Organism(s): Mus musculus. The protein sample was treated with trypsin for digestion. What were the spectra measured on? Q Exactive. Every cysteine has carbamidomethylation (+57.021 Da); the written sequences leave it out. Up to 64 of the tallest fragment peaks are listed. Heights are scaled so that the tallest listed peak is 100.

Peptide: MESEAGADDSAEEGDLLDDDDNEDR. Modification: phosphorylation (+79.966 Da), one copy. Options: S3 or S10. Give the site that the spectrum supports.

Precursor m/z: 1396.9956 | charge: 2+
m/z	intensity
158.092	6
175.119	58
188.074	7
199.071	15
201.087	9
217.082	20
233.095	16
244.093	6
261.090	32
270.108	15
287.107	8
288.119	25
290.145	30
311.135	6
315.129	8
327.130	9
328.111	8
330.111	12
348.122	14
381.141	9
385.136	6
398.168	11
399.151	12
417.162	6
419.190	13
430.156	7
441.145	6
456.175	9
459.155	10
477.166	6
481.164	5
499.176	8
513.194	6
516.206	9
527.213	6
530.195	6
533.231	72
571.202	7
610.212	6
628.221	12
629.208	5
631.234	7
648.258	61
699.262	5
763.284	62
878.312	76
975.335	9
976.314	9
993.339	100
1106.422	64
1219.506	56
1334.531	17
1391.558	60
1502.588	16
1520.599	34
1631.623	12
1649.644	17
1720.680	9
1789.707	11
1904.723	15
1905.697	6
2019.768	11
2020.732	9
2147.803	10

S10, not S3, is consistent with b3 at 348.122 and b4 at 477.166. Result: site S10, MESEAGADDS[Phospho]AEEGDLLDDDDNEDR.

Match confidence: 99%
Fragment annotation: 158.092 -> y1-NH3 | 175.119 -> y1 | 199.071 -> internal ES-H2O | 201.087 -> internal EA | 217.082 -> internal ES | 233.095 -> a2 | 244.093 -> internal NE | 261.090 -> b2 | 270.108 -> internal SEA-H2O | 288.119 -> internal SEA | 290.145 -> y2 | 315.129 -> internal AGAD | 330.111 -> b3-H2O | 348.122 -> b3 | 417.162 -> internal ESEA | 419.190 -> y3 | 459.155 -> b4-H2O | 477.166 -> b4 | 516.206 -> y4-NH3 | 530.195 -> b5-H2O | 533.231 -> y4 | 631.234 -> y5-NH3 | 648.258 -> y5 | 763.284 -> y6 | 878.312 -> y7 | 975.335 -> b10-H3PO4 | 976.314 -> y8-NH3 | 993.339 -> y8 | 1106.422 -> y9 | 1219.506 -> y10 | 1334.531 -> y11 | 1391.558 -> y12 | 1502.588 -> y13-H2O | 1520.599 -> y13 | 1631.623 -> y14-H2O | 1649.644 -> y14 | 1720.680 -> y15 | 1789.707 -> y16-H3PO4 | 1904.723 -> y17-H3PO4 | 2019.768 -> y18-H3PO4 | 2147.803 -> y20-H3PO4